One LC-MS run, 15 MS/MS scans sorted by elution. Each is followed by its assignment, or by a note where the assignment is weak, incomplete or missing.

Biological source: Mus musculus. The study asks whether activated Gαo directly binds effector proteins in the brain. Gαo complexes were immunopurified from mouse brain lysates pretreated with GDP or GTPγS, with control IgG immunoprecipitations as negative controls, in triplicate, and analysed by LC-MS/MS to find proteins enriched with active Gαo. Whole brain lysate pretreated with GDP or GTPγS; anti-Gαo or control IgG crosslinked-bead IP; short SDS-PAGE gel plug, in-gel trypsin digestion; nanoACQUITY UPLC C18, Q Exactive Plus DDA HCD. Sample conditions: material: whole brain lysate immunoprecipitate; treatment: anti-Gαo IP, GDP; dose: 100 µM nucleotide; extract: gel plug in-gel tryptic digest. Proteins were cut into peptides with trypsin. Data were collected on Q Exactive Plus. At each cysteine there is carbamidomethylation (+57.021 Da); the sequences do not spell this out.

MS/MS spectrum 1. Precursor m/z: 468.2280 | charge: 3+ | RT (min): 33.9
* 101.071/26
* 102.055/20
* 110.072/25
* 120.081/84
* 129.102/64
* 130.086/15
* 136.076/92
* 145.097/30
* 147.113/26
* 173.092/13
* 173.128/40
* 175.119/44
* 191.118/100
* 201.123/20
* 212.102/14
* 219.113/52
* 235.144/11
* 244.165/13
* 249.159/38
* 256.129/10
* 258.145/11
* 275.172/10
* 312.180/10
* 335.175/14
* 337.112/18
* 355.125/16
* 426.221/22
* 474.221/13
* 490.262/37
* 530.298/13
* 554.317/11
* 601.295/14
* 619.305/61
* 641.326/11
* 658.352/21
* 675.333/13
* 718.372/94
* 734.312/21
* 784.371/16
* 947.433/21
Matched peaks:
ion	m/z
y1+	175.119
y2+	312.180
y3+	426.221
y4+	554.317
y5++	335.175
y6+	784.371
y7+	947.433
y7++	474.221
b2+	256.129
b5+	619.305
b5-H2O+	601.295
immonium Q	101.071
immonium H	110.072
immonium Y	136.076
Best candidate: [+26.0157]-TQSIYDDKNHR (85%)
Bond coverage: 8 of 10

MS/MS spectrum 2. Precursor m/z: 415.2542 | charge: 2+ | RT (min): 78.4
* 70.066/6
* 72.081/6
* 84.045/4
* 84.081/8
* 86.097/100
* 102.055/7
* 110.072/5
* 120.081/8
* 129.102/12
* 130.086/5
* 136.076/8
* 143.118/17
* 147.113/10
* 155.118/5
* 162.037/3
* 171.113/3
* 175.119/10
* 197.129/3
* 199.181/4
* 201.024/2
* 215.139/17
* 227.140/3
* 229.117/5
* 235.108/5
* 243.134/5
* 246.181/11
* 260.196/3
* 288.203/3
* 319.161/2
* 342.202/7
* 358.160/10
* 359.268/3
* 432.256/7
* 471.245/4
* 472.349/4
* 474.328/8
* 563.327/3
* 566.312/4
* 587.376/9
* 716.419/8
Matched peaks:
ion	m/z
y1+	147.113
y2+	246.181
y3+	359.268
y4+	472.349
y5+	587.376
y6+	716.419
b2+	243.134
b3+	358.160
b4+	471.245
y1-H2O+	129.102
y1-NH3+	130.086
a2+	215.139
internal DL	229.117
internal DLI	342.202
immonium V	72.081
immonium E-H2O	84.045
immonium K-NH3	84.081
immonium L/I	86.097
immonium E	102.055
Best candidate: LEDLIVK (90%)
Bond coverage: 6 of 6

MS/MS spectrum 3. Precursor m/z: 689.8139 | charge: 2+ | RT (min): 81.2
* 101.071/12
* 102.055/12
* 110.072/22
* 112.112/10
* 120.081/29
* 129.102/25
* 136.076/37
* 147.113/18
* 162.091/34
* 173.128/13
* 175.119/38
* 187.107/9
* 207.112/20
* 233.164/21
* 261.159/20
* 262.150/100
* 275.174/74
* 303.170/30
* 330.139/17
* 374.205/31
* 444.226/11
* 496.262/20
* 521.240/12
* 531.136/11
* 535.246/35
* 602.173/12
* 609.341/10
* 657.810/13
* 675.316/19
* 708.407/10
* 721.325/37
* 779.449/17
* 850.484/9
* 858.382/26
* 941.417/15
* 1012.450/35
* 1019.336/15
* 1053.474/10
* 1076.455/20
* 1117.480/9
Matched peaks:
ion	m/z
y1+	175.119
y2+	262.150
y5+	535.246
y6+	721.325
y7+	858.382
y9+	1076.455
b2+	303.170
b3+	374.205
b4+	521.240
b9+	1117.480
y8-CH4SO+	941.417
b9-CH4SO+	1053.474
a1+	112.112
a2+	275.174
prec-CH4SO++	657.810
immonium H	110.072
immonium Y	136.076
Best candidate: [+26.0157]-IYAM[+15.9949]HWGTDSR (85%)
Bond coverage: 7 of 10

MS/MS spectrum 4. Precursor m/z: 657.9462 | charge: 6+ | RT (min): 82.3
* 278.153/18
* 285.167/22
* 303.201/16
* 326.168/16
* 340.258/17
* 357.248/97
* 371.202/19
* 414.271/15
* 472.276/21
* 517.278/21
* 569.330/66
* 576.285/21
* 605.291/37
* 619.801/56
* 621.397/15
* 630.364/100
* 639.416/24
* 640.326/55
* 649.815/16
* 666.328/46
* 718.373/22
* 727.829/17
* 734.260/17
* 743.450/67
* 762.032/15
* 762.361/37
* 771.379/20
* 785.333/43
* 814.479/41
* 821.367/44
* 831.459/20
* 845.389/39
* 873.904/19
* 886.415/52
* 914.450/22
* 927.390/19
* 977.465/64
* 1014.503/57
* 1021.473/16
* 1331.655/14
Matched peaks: no ion series assigned
Best candidate: FSCM[+15.9949]FFGAVSCEQQEYAGHPLDSLAVASDSEEDVSG (35%)

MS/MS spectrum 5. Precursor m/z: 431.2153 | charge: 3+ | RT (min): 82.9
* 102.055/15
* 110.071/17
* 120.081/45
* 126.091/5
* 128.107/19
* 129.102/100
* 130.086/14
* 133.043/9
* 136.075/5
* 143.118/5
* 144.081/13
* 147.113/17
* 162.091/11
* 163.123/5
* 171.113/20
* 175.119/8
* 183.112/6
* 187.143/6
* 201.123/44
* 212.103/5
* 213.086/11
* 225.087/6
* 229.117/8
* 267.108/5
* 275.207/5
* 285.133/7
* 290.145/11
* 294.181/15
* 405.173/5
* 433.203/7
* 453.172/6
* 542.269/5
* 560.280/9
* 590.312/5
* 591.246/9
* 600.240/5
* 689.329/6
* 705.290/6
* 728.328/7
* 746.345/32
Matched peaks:
ion	m/z
y1+	147.113
y2+	294.181
y4+	560.280
y5+	689.329
y6+	746.345
b3+	433.203
y1-H2O+	129.102
y1-NH3+	130.086
y4-H2O+	542.269
y6-H2O+	728.328
a1+	162.091
internal GEEH	453.172
immonium E	102.055
immonium H	110.071
immonium F	120.081
Best candidate: [+42.0106]-FKDLGEEHFK (90%)
Bond coverage: 6 of 9

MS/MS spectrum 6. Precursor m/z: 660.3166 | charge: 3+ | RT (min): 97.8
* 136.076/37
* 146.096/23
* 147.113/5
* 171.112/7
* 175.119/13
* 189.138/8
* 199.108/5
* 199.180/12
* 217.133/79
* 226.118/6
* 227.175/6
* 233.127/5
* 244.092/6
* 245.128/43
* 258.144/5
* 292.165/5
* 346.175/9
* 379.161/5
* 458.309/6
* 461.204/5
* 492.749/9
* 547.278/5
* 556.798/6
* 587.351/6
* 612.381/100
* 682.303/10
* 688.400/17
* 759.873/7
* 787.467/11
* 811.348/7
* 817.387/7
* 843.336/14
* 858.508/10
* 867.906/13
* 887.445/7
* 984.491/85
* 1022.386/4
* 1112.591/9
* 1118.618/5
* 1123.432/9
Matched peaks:
ion	m/z
y1+	175.119
y5+	612.381
y7+	887.445
y8+	984.491
y8++	492.749
y9+	1112.591
y9++	556.798
y13++	759.873
y14++	817.387
y15++	867.906
b2+	245.128
b3+	346.175
b4+	461.204
a1+	146.096
a2+	217.133
internal PQ	226.118
internal GEG	244.092
internal YK	292.165
immonium Y	136.076
Best candidate: [+26.0157]-FATDGEGYKPCDPQVIR (80%)

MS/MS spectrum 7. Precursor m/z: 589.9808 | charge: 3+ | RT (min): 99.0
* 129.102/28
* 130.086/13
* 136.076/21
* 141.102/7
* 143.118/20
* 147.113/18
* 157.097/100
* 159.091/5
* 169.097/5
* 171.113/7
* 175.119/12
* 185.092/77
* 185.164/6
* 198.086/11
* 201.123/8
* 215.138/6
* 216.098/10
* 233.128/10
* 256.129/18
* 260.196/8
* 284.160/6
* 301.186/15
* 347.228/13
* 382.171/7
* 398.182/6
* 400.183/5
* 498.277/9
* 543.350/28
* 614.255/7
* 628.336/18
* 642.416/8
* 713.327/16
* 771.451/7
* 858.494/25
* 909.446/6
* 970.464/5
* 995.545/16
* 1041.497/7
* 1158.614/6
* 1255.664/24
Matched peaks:
ion	m/z
y1+	147.113
y2+	260.196
y3+	347.228
y5+	543.350
y6+	642.416
y8+	858.494
y9+	995.545
y9++	498.277
y10+	1158.614
y11+	1255.664
y11++	628.336
b2+	185.092
b3+	256.129
b5+	400.183
y1-H2O+	129.102
y1-NH3+	130.086
y4-NH3++	215.138
b5-H2O+	382.171
a2+	157.097
internal GI-CO	143.118
internal GI	171.113
internal ASG-H2O	198.086
internal SL	201.123
internal ASG	216.098
internal PVS	284.160
internal PYH	398.182
internal PYHSE	614.255
internal PYHSEV	713.327
immonium Y	136.076
Best candidate: [+26.0157]-SAASGIPYHSEVPVSLK (85%)
Bond coverage: 12 of 16

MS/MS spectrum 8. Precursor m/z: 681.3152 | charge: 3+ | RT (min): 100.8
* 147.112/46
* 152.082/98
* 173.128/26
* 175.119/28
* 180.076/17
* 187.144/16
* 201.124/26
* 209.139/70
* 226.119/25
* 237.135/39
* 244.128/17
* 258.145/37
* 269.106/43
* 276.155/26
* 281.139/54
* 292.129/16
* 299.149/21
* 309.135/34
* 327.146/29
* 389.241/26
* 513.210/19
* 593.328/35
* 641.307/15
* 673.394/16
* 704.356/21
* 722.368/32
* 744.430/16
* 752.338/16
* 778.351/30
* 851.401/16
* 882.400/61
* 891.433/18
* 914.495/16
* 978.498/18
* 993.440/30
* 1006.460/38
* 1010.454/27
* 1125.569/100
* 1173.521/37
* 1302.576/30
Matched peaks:
ion	m/z
y1+	147.112
y2+	276.155
y3+	389.241
y5+	593.328
y6+	722.368
y7+	882.400
y8+	1010.454
y9+	1173.521
y10+	1302.576
b1+	180.076
b2+	327.146
b4+	513.210
b5+	641.307
y2-H2O+	258.145
y6-H2O+	704.356
y8-NH3+	993.440
b2-H2O+	309.135
b7-H2O+	851.401
a1+	152.082
a2+	299.149
internal DK	244.128
internal YQ	292.129
Best candidate: [+42.0106]-HFADKVEYQCEGFLEK (85%)
Bond coverage: 13 of 15

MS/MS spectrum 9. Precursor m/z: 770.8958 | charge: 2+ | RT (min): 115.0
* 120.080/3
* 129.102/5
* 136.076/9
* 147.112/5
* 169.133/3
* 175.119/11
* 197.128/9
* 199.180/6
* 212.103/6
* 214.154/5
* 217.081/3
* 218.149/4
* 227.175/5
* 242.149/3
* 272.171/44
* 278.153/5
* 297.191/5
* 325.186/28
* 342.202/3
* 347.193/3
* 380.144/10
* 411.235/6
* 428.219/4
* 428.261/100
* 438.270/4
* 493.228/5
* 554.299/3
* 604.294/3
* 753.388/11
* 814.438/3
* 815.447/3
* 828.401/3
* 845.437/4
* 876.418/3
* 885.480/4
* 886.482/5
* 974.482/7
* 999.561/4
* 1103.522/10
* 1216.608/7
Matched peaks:
ion	m/z
y1+	147.112
y2+	218.149
y3+	347.193
y5+	604.294
y7+	845.437
y8+	974.482
y9+	1103.522
y10+	1216.608
b2+	197.128
b3+	325.186
b4+	438.270
y1-H2O+	129.102
y7-NH3+	828.401
a2+	169.133
a3+	297.191
Best candidate: [+26.0157]-IGQLEEQLEQEAK (85%)
Bond coverage: 9 of 12

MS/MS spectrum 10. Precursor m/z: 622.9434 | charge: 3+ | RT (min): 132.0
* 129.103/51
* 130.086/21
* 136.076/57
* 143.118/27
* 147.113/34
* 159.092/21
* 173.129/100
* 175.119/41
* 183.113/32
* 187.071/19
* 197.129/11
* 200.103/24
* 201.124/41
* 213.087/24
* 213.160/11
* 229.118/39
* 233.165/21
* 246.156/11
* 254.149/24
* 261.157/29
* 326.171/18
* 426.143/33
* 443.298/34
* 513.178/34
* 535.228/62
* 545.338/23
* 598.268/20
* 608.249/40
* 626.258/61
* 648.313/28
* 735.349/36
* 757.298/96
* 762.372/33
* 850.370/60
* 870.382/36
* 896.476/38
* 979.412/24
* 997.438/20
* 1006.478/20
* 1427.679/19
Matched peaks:
ion	m/z
y1+	147.113
y2+	261.157
y4+	535.228
y5+	648.313
y6+	735.349
y7+	850.370
y8+	997.438
b3+	426.143
b4+	513.178
b5+	626.258
b6+	757.298
b7+	870.382
y1-H2O+	129.103
y1-NH3+	130.086
b5-H2O+	608.249
a5+	598.268
internal SL-CO	173.129
internal SL-H2O	183.113
internal SL	201.124
Best candidate: [+27.9949]-MHESLMLFDSICNNK (90%)
Bond coverage: 11 of 14

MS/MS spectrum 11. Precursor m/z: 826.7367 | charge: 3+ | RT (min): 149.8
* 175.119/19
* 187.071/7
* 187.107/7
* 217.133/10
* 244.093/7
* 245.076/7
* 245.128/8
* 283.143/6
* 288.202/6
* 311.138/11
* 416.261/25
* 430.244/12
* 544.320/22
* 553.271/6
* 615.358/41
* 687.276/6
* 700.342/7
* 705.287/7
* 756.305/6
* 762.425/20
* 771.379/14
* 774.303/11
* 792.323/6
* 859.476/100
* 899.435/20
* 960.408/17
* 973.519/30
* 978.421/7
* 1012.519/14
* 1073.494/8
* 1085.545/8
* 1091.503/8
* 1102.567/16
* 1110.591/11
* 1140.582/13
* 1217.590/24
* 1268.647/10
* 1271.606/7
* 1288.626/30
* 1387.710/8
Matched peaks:
ion	m/z
y1+	175.119
y2+	288.202
y4+	416.261
y5+	544.320
y6+	615.358
y7+	762.425
y8+	859.476
y8++	430.244
y9+	973.519
y10+	1102.567
y11+	1217.590
y12+	1288.626
y13+	1387.710
b2+	187.107
b8+	705.287
b9+	792.323
b11+	978.421
b12+	1091.503
y10-NH3+	1085.545
y12-NH3+	1271.606
b8-H2O+	687.276
b9-H2O+	774.303
b11-H2O+	960.408
b12-H2O+	1073.494
internal AD	187.071
internal PF-CO	217.133
internal EN	244.093
internal DE	245.076
internal PF	245.128
Best candidate: VSN[+0.9840]GAGSMSVSLVADENPFAQGALR (80%)

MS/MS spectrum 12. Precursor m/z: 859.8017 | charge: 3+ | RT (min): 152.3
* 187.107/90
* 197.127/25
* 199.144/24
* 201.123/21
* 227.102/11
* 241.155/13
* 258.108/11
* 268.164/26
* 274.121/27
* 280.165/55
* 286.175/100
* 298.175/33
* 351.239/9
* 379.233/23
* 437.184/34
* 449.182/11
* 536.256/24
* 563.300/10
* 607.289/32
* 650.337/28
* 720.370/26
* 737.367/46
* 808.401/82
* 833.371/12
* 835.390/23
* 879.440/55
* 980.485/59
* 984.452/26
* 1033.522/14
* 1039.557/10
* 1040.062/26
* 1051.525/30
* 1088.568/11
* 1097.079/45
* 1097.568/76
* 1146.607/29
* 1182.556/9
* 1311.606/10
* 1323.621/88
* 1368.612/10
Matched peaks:
ion	m/z
y18++	1039.557
y19++	1097.079
y20++	1146.607
b2+	187.107
b3+	286.175
y19-NH3++	1088.568
b3-H2O+	268.164
Best candidate: SVVVN[+0.9840]GIDLLENVPPRTENELLR (20%) or SVVVNGIDLLEN[+0.9840]VPPRTENELLR (5%) or SVVVNGIDLLENVPPRTEN[+0.9840]ELLR (5%)
The fragments leave the site open.

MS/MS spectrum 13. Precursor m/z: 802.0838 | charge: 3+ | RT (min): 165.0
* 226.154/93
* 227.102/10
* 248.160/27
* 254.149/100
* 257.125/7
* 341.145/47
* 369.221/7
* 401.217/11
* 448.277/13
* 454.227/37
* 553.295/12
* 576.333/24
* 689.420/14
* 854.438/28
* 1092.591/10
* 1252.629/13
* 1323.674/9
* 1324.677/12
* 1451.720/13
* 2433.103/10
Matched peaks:
ion	m/z
y2+	248.160
y4+	448.277
y5+	576.333
y6+	689.420
y9+	1092.591
y10+	1252.629
y11+	1323.674
y12+	1451.720
b2+	254.149
b3+	401.217
b7+	854.438
a2+	226.154
internal PE	227.102
internal QQ	257.125
internal PEN	341.145
internal PENL	454.227
internal PENLV	553.295
y11+ 13C	1324.677
Best candidate: [+26.0157]-NLFPENLVQACFQQIQTVTK (85%)
Bond coverage: 11 of 19

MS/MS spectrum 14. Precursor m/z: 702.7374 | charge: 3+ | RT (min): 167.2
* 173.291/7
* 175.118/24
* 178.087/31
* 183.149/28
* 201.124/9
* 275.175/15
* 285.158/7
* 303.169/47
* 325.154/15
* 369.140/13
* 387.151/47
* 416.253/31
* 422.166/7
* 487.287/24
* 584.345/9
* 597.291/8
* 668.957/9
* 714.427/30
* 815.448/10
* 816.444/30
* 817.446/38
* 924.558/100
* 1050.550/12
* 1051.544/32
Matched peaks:
ion	m/z
y1+	175.118
y6+	714.427
y8+	924.558
b2+	303.169
b3+	416.253
b4+	487.287
b5+	584.345
b2-H2O+	285.158
a2+	275.175
internal PSSD	387.151
Best candidate: [+42.0106]-LFLAPLPSSDVPLGQQLLR (40%)

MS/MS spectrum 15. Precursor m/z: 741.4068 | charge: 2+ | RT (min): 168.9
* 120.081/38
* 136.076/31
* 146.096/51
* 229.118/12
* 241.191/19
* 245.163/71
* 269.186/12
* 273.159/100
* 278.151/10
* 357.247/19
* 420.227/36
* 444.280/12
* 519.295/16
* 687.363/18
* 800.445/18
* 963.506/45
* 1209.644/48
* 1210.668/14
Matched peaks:
ion	m/z
y3+	357.247
y4+	444.280
y7+	687.363
y8+	800.445
y9+	963.506
y11+	1209.644
b2+	273.159
b3+	420.227
b4+	519.295
a2+	245.163
immonium F	120.081
immonium Y	136.076
Best candidate: [+26.0157]-VFFVYIGGESPLK (80%)